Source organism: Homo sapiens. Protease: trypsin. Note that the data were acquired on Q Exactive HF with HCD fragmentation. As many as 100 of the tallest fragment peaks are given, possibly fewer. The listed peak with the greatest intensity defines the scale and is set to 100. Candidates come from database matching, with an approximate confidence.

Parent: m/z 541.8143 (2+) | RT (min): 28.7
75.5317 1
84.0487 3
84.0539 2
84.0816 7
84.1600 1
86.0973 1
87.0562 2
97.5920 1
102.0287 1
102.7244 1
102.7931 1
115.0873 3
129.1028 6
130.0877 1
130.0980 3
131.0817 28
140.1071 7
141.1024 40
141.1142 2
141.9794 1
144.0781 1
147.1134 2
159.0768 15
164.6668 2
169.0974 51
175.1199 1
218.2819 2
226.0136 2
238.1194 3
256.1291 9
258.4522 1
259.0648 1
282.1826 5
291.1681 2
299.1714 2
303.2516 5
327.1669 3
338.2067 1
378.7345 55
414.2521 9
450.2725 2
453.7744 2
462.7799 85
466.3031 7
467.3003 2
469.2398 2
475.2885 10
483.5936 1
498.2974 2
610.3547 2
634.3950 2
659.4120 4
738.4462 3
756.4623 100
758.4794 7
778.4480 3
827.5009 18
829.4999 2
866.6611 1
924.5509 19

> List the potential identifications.
SAPAPK(prop)K(prop)GSK - 0.90

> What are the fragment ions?
84.0816 immonium K-NH3, 129.1028 y1-H2O, 130.0877 y1-NH3, 131.0817 a2, 141.1024 AP-CO internal, 147.1134 y1, 159.0768 b2, 169.0974 AP internal, 238.1194 b3-H2O, 256.1291 b3, 282.1826 PK(prop) internal, 291.1681 y3, 299.1714 a4, 327.1669 b4, 378.7345 y6^2, 414.2521 y7^2, 450.2725 PAPK(prop) internal, 453.7744 y8-H2O^2, 462.7799 y8^2, 466.3031 PK(prop)K(prop) internal, 475.2885 y4, 498.2974 y9^2, 610.3547 PK(prop)K(prop)GS internal, 634.3950 PAPK(prop)K(prop) internal, 659.4120 y5, 738.4462 y6-H2O, 756.4623 y6, 827.5009 y7, 924.5509 y8

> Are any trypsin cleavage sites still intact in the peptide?
Zero missed sites.

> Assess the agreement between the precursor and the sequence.
The calculated value is m/z 541.8139, and the resulting error is +0.8 ppm.

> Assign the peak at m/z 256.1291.
m/z 256.1291 is b3: the first 3 residues (SAP), charge 1+.